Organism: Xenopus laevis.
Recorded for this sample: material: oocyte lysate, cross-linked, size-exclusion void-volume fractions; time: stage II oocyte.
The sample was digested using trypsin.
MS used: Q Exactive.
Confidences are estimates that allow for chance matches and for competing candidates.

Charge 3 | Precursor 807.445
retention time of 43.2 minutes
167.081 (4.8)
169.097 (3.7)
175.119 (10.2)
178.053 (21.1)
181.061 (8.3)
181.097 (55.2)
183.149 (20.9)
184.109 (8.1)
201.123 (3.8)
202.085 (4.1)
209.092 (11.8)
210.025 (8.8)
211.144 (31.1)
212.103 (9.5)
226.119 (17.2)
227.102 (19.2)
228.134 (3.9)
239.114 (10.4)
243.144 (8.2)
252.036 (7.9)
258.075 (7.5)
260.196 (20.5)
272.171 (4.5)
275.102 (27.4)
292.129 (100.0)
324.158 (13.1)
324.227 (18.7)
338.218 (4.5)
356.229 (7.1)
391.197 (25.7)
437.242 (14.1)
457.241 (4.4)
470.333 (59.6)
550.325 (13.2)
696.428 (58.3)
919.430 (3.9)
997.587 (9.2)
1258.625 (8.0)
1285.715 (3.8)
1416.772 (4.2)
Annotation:
260.20 → y2 +LK
470.33 → y4 +PL
696.43 → y6 +PE
997.59 → y9 +TSI
292.13 → b2 +YQ
391.20 → b3 +V
275.10 → b2-NH3
183.15 → internal IP-CO
201.12 → internal LS
209.09 → internal PE-H2O
211.14 → internal IP
227.10 → internal PE
228.13 → internal QV
239.11 → internal HT
324.16 → internal PEP
324.23 → internal PLL
437.24 → internal IPEP
550.33 → internal PEPLL
Proposed peptide: YQVLSAVHTHSSITSIPEPLLK
Probability: 0.90
Alternatives: none close
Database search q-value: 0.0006; Order not fixed by the main ion series: Y1-Q2, L4-I13, T14-I16, P17-E18, P19-L20, L21-K22